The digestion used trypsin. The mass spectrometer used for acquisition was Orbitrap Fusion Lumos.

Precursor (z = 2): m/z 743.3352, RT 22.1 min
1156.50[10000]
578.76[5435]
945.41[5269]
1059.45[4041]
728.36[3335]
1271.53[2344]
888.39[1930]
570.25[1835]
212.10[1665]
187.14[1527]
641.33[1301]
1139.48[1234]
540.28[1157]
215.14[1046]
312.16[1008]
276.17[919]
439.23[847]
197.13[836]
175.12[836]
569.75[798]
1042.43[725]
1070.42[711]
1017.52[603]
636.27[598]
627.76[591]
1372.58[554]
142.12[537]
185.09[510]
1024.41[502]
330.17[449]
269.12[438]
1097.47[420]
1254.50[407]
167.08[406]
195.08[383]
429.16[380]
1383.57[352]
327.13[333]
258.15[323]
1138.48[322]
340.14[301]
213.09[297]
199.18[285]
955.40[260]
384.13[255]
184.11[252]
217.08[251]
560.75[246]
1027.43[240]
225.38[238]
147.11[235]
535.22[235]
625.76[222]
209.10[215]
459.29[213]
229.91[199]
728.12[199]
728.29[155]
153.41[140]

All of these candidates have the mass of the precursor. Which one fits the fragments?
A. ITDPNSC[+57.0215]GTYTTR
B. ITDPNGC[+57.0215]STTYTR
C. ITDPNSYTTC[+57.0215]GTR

Choice B (ITDPNGC[+57.0215]STTYTR). Matches (b and y ions) = 13 for A, 16 for B and 11 for C.

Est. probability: 99%
Peak identities: 175.12 (y(1)), 276.17 (y(2)), 439.23 (y(3)), 540.28 (y(4)), 641.33 (y(5)), 728.36 (y(6)), 888.39 (y(7)), 945.41 (y(8)), 1059.45 (y(9)), 1156.50 (y(10)), 578.76 (y(10)²⁺), 1271.53 (y(11)), 636.27 (y(11)²⁺), 1372.58 (y(12)), 215.14 (b(2)), 330.17 (b(3)), 1042.43 (y(9)-NH3), 1139.48 (y(10)-NH3), 569.75 (y(10)-H2O²⁺), 570.25 (y(10)-NH3²⁺), 1254.50 (y(11)-NH3), 627.76 (y(11)-NH3²⁺), 197.13 (b(2)-H2O), 312.16 (b(3)-H2O), 187.14 (a(2)), 184.11 (internal PN-CO), 185.09 (internal DP-CO), 212.10 (internal PN), 213.09 (internal DP), 217.08 (internal TD), 269.12 (internal PNG), 327.13 (internal DPN), 429.16 (internal PNGC[+57.0215])
Apparently also in the isolation window: MAHQSQDLDAIQK, charge 2, m/z 742.86; its peaks: 147.11 (y(1)), 340.14 (b(3)), 459.29 (y(4)), 1017.52 (y(9)), 1097.47 (b(10))